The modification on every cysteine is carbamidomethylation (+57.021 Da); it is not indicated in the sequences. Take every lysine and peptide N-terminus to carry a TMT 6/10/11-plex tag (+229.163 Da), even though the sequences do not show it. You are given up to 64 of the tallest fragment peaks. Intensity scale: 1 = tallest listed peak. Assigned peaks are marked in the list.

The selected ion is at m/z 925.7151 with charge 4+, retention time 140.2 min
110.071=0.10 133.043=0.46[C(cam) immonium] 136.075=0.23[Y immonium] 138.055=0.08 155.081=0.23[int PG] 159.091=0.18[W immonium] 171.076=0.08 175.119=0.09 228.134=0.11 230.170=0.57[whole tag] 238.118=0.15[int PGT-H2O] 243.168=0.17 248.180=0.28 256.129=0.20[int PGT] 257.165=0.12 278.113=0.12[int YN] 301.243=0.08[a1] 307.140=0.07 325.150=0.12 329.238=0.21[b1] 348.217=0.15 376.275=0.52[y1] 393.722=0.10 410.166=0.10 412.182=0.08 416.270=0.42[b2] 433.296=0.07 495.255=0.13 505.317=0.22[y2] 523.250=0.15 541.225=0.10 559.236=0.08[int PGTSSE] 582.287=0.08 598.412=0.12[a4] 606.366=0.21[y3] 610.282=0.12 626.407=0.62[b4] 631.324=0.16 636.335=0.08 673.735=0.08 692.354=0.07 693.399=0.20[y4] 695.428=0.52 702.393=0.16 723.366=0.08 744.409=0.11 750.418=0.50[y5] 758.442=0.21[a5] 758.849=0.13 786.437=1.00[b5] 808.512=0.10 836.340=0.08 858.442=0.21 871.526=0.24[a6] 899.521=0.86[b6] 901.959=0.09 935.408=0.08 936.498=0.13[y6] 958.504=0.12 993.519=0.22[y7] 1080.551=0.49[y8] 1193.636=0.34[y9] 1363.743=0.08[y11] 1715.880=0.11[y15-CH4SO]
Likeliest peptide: VSPICLPGTSSEYNVSPGDM[+15.9949]GLISGWGSTEK [good, 95%]
Modifications: oxidation on M20; Calculated mass: 3698.8214 Da; Backbone bonds with an ion: 15 of 30; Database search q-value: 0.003

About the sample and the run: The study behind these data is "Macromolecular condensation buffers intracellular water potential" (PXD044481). organism=Mus musculus. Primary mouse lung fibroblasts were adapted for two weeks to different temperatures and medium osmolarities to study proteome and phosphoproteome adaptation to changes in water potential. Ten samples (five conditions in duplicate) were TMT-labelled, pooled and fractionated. Cleavage enzyme: trypsin. Instrument: Q Exactive; fragmentation: HCD.